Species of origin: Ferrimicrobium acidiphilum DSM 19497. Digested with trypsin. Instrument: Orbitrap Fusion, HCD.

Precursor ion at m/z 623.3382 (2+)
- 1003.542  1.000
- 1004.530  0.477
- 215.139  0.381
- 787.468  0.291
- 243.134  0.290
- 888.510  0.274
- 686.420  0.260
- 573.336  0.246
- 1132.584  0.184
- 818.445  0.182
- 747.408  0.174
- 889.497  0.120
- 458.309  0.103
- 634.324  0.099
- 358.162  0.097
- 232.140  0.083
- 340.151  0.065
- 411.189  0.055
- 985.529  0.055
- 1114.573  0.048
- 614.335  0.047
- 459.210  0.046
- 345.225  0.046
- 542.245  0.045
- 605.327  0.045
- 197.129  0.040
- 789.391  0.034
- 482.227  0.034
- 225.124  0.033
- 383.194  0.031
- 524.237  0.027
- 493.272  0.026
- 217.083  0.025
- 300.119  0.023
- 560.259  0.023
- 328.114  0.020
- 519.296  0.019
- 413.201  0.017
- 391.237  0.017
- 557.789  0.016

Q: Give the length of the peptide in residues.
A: Number of residues: 11.

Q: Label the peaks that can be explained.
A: a2 at 215.14; N[Deamidated]T internal at 217.08; b2-H2O at 225.12; y2 at 232.14; b2 at 243.13; b3-H2O at 340.15; y3 at 345.23; b3 at 358.16; y4 at 458.31; b4 at 459.21; y9-H2O++ at 493.27; b5-H2O at 542.25; y10-H2O++ at 557.79; b5 at 560.26; y5 at 573.34; precursor-H2O++ at 614.34; y6 at 686.42; y7 at 787.47; y8 at 888.51; y9-H2O at 985.53; y9 at 1003.54; y10-H2O at 1114.57; y10 at 1132.58

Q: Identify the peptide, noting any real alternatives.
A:
#1 LEN[Deamidated]TTLDLLGR (confidence 99%)

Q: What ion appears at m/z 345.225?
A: The ion y3 accounts for m/z 345.225: the last 3 residues (LGR), charge 1+.

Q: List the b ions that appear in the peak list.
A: b2, b3, b4 and b5.

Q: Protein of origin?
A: Chaperonin GroEL (groL2, A0A0D8FWT3), residues 307 to 317.